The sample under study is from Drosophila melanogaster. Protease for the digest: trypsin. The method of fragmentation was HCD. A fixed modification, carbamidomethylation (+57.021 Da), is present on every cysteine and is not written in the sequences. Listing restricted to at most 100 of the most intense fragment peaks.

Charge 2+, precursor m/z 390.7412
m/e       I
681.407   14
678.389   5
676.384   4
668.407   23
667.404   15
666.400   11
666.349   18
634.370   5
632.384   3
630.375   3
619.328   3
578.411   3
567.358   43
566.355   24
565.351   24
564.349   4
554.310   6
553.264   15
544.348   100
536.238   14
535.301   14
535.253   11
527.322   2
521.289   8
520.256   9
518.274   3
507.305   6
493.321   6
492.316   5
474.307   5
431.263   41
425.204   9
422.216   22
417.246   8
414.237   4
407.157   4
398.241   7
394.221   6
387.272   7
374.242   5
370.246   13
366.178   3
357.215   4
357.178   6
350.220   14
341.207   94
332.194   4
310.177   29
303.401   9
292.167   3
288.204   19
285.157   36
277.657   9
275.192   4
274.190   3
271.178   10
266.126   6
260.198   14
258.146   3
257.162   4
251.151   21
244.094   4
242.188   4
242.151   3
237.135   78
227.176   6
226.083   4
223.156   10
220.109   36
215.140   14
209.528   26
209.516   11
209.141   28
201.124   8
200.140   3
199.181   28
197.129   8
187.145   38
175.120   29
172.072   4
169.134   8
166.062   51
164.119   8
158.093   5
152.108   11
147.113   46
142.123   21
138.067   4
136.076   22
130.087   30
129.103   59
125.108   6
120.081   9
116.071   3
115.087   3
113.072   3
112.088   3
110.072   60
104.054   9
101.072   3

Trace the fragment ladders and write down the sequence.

For the precursor at m/z 390.7412 in charge state 2+, the neutral mass is 779.468 Da.

y-ion ladder, read starting at the C-terminus, from H2O plus a proton (19.018):
y1 147.113: +128.095 = K
y2 260.198: +113.085 = L/I
y3 374.242: +114.044 = N
y4 431.263: +57.021 = G
y5 544.348: +113.085 = L/I
y6 681.407: +137.059 = H
MH+ - last y ion: 99.07 = V

Reading from the N-terminal end, the b series starts at a proton (1.007):
b2 237.135: +236.128 = tentatively H + V, order unknown
b3 350.220: +113.085 = L/I
b5 521.289: +171.069 = tentatively G + N, order unknown
b6 634.370: +113.081 = L/I
The whole peptide (MH+ - H2O) lies 128.09 above the last b ion, matching K

VHLGNLK is the matched peptide, and its calculated mass is 779.465 Da. The masses do not tell L from I, so that choice is not read from the ladders.

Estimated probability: 98%
Marked peaks: 544.348 is y5 | 341.207 is y6++ | 237.135 is b2 | 110.072 is H immonium | 129.103 is y1-H2O | 147.113 is y1 | 431.263 is y4 | 285.157 is internal LGN | 130.087 is y1-NH3 | 209.141 is a2 | 422.216 is internal HLGN | 681.407 is y6 | 260.198 is y2 | 350.220 is b3 | 521.289 is b5 | 398.241 is internal LGNL | 634.370 is b6 | 374.242 is y3 | 414.237 is y4-NH3 | 357.215 is y3-NH3 | 242.188 is y2-H2O | 527.322 is y5-NH3